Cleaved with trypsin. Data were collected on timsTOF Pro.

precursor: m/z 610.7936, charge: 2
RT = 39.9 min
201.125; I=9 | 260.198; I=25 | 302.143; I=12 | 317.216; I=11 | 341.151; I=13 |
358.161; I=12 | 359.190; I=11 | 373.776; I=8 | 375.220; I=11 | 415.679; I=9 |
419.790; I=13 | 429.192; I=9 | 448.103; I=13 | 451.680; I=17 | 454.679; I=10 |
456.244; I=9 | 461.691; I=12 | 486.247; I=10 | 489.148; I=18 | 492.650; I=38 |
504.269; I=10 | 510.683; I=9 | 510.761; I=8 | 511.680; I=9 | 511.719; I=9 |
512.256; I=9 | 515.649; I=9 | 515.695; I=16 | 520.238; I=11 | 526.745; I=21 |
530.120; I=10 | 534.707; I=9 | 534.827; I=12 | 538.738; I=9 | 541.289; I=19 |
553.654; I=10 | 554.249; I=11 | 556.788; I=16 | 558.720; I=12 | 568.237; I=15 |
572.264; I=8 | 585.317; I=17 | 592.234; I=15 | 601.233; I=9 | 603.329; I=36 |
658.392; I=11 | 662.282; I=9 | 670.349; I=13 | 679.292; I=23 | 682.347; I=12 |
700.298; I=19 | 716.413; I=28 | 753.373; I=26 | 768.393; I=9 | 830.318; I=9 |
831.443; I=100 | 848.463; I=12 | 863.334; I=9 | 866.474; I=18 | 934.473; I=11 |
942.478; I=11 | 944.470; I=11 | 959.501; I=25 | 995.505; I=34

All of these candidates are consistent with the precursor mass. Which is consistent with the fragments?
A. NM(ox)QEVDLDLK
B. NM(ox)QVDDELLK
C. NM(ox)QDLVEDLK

(C)
The b and y ions that match come to 5 for A, 3 for B and 7 for C.

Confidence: near certain, 99%
Annotation:
y7 831.443
y5 603.329
y6 716.413
y8 959.501
y2 260.198
b6-NH3 700.298
y5-H2O 585.317
EDL internal 358.161
y3 375.220
y8-NH3 942.478
y4-H2O 486.247
y4 504.269
b5-NH3 601.233
QDLV internal 456.244